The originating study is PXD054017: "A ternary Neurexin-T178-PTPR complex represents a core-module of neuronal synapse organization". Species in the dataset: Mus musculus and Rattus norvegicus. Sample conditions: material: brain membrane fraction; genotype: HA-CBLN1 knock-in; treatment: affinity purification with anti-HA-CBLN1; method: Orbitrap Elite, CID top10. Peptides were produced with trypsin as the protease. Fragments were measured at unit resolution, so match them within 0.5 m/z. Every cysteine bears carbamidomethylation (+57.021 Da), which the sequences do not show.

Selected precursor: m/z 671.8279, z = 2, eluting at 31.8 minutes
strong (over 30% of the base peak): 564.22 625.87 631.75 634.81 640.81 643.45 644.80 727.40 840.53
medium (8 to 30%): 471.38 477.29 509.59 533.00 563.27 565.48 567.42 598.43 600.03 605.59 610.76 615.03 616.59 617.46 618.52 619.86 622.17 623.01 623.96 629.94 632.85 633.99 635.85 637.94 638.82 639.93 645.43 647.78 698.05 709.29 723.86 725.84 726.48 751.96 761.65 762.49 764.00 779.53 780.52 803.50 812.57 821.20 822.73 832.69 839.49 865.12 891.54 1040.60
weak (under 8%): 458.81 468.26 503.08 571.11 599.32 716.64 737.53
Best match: SSQSLLYSSNQ(deam)K - 40% / SSQSLLYSSN(deam)QK - 25%
Same sequence; the site is what is uncertain.
Measured neutral mass: 1341.641 Da
Fragment ions for the first candidate: y4+ = 477.29, y5+ = 564.22, y6+ = 727.40, y7+ = 840.53, y9+ = 1040.60, b5+ = 503.08, b7+ = 779.53, y8-H2O++ = 468.26, b6-H2O+ = 598.43, b7-NH3+ = 762.49